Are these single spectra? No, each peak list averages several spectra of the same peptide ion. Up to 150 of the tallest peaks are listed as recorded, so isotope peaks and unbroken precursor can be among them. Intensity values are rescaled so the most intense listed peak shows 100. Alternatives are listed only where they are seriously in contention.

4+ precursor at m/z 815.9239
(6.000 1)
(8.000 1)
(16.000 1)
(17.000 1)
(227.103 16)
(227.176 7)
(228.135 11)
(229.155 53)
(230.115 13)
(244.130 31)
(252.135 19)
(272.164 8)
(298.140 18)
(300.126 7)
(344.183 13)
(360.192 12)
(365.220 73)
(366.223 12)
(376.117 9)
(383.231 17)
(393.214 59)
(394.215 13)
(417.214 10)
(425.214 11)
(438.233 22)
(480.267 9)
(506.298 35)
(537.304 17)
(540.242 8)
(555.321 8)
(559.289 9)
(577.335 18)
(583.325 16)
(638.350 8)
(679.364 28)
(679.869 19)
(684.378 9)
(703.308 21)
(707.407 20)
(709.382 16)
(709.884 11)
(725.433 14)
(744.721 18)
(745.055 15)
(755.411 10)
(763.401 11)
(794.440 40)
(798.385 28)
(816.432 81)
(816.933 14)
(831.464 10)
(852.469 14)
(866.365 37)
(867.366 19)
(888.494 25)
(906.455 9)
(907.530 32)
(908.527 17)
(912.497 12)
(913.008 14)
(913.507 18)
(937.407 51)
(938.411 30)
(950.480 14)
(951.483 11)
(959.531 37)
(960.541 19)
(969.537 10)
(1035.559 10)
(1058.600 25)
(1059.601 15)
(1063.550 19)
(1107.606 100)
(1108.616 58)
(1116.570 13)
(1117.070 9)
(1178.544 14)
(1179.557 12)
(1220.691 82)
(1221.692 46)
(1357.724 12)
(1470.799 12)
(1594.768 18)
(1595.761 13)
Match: ALRDVVAYAVQNGIPVPTFAAAVAYYDSYR
ID confidence: 0.90
Runners-up: none
Molecular formula: C151H226N38O43; Theoretical neutral mass: 3259.6666 Da; Intensity explained: 27%
Peak annotations:
  300.126 internal QNG
  417.214 internal PTFA
  425.214 y3
  480.267 b9^2+
  540.242 y4
  555.321 b5
  559.289 internal PTFAAA
  679.364 b13^2+
  679.869 b13^2+ M+1
  703.308 y5
  725.433 b7
  866.365 y6
  867.366 y6 M+1
  888.494 b8
  937.407 y7
  938.411 y7 M+1
  959.531 b9
  960.541 b9 M+1
  1058.600 b10
  1059.601 b10 M+1
  1178.544 y10
  1179.557 y10 M+1
  1357.724 b13
  1470.799 b14
  1594.768 y14
  1595.761 y14 M+1

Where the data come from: The sample is from Escherichia coli. The fragments were produced by HCD.